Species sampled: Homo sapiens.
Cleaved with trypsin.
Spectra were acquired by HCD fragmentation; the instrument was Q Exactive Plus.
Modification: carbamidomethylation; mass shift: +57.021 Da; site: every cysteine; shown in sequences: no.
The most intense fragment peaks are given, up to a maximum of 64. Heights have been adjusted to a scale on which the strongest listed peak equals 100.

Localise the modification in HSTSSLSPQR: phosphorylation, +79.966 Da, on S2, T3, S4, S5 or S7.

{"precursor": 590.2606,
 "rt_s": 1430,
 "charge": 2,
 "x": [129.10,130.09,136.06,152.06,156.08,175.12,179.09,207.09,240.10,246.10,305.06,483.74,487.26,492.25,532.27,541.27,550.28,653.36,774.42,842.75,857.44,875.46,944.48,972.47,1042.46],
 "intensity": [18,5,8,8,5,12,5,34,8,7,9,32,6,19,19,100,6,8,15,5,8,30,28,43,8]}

Modified at S2: HS[Phospho]TSSLSPQR. On the basis of b2+ at 305.06 and y8+ at 875.46, the site that fits is S2, not T3. Modification at S2 explains b2+ at 305.06, y7+ at 774.42 and y8+ at 875.46; modification at S4 does not. The fragment evidence, b2+ at 305.06, y7+ at 774.42 and y8+ at 875.46, agrees with S2 but not with S5.

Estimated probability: 99%
Peak annotations:
175.12,y1+
207.09,b2-H3PO4+
305.06,b2+
487.26,y4+
541.27,p-H3PO4++
774.42,y7+
857.44,y8-H2O+
875.46,y8+
944.48,y9-H3PO4+
1042.46,y9+